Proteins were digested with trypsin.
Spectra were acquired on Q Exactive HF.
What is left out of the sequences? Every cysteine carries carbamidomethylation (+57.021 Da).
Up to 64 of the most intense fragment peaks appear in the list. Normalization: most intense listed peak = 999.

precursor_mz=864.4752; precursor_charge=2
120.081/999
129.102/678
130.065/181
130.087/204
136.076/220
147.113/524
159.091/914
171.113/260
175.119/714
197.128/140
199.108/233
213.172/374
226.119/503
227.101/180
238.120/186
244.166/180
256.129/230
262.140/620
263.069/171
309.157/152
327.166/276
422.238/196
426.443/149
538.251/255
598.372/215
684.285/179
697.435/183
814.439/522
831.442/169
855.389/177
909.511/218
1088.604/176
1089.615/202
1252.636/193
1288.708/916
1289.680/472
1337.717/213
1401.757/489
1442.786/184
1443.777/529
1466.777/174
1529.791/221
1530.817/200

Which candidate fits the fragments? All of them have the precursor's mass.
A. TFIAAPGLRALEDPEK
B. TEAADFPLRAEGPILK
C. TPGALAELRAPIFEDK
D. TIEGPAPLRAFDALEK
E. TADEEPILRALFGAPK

Choice C, TPGALAELRAPIFEDK. The counts of b and y ions that match are 1 for A, 1 for B, 10 for C, 1 for D and 2 for E.

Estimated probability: 90%
Matched peaks:
120.081: imm. F
129.102: y1-H2O
130.087: y1-NH3
147.113: y1
171.113: a2
199.108: b2
226.119: int(PGA)
238.120: b3-H2O
256.129: b3
262.140: y2
309.157: b4-H2O
327.166: b4
422.238: b5-H2O
538.251: y4
909.511: b9
1088.604: y9
1089.615: y9 isotope
1288.708: y11
1401.757: y12